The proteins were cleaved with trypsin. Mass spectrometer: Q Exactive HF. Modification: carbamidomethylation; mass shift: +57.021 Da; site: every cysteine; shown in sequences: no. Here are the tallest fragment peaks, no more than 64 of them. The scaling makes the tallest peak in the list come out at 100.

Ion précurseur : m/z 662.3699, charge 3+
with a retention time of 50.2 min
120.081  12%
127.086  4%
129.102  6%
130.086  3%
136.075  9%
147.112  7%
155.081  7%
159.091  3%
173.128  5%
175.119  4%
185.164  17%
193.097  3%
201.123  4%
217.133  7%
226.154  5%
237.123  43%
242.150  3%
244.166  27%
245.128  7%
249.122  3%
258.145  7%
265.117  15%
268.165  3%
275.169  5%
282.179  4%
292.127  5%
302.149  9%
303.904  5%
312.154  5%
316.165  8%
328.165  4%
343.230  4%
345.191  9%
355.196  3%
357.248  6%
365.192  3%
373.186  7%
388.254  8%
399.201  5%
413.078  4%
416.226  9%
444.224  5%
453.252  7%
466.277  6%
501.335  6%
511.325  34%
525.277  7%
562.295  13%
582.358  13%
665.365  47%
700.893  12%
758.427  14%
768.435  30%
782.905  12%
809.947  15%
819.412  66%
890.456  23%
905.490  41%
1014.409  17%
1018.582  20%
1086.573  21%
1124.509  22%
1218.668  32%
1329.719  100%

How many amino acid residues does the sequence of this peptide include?
Length: 19 residues.

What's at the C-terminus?
K (lysine).

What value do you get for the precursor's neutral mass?
The m/z less the proton mass (1.00728), all multiplied by 3, is 1984.088 Da.

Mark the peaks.
y1 at 147.112; y2 at 244.166; y3 at 357.248; y5 at 511.325; y6 at 582.358; y7 at 768.435; y8 at 905.490; y8++ at 453.252; y9 at 1018.582; y12 at 1329.719; y12++ at 665.365; y13++ at 700.893; y15++ at 809.947; y1-H2O at 129.102; y1-NH3 at 130.086; y2-H2O at 226.154; a2 at 185.164; int(GP-CO) at 127.086; int(GP) at 155.081; int(PF-CO) at 217.133; int(PF) at 245.128; int(IGP) at 268.165; int(GPF) at 302.149; int(PDV) at 312.154; int(PFA) at 316.165; int(GPFA) at 373.186; int(PDVIH) at 562.295; F immonium at 120.081; W immonium at 159.091

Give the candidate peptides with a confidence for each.
VIGPFAAPDVIHWAPGLPK 0.99

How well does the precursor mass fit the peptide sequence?
Compared with the calculated m/z (662.3718), the error amounts to -2.8 ppm.

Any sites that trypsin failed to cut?
There are none.

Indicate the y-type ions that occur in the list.
y1, y2, y3, y5, y6, y7, y8, y9, y12, y13 and y15.